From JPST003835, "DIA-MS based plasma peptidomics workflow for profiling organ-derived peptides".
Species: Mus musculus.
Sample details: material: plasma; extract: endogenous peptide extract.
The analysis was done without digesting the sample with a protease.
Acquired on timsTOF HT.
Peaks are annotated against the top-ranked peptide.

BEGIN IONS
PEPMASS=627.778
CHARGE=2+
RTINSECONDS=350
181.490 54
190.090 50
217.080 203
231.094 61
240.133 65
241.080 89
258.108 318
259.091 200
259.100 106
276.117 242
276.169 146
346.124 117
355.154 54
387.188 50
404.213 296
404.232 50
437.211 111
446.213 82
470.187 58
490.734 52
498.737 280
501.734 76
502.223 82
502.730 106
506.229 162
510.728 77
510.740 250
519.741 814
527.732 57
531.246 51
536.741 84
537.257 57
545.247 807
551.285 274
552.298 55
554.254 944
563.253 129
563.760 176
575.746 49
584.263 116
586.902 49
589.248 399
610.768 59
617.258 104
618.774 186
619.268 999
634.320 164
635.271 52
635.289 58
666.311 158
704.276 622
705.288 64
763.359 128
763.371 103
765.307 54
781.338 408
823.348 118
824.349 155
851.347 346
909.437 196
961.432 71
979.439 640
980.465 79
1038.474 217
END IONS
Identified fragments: 276.117 y2 +QE, 404.213 y3 +K, 551.285 y4 +F, 666.311 y5 +D, 781.338 y6 +D, 909.437 y7 +K, 1038.474 y8 +E, 519.741 y8++, 584.263 y9++ +E, 217.080 b2 +SE, 346.124 b3 +E, 589.248 b5 +KD, 704.276 b6 +D, 851.347 b7 +F, 979.439 b8 +K, 554.254 b9++ +Q, 258.108 y2-H2O, 259.091 y2-NH3, 387.188 y3-NH3, 446.213 y7-H2O++, 510.740 y8-H2O++, 575.746 y9-NH3++, 961.432 b8-H2O, 545.247 b9-H2O++, 823.348 a7, 618.774 precursor-H2O++, 619.268 precursor-NH3++, 276.169 int FK, 404.232 int FKQ, 506.229 int KDDF
ID: SEEKDDFKQE
Conf.: 99%
Modifications: none
Chemical formula: C52H79N13O23
Share of listed intensity explained: 76%
Taxon: Mus musculus